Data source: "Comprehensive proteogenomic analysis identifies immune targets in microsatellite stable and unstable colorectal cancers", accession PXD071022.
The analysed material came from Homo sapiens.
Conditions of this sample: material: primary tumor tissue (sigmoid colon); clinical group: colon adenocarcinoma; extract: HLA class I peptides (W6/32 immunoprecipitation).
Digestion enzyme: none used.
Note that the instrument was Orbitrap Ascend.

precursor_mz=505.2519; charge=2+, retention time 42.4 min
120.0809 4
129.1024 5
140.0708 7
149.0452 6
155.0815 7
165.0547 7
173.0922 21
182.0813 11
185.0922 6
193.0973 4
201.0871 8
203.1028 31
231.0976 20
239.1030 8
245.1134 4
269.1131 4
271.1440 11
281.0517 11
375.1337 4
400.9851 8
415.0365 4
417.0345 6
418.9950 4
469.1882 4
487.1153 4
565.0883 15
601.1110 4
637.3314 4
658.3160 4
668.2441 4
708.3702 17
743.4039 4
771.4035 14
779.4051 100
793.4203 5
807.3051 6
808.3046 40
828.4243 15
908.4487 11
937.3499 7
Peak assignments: y1 +Y at 182.08, y2 +G at 239.10, y5 +REL at 637.33, y6 +A at 708.37, y7 +A at 779.41, y8 +E at 908.45, b2 +TE at 231.10, b6 at 658.32, b7 +L at 771.40, b8 +G at 828.42, a2 at 203.10, a7 at 743.40, int(EA-28) at 173.09, int(EA) at 201.09
Top candidate: TEAARELGY 99%
PTMs: none | Calculated monoisotopic mass: 1008.4876 Da | Matched intensity: 59% | Bonds covered: 7 of 8 | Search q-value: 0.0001 | Measured neutral mass: 1008.489 Da | Order not shown by the fragments: R5-E6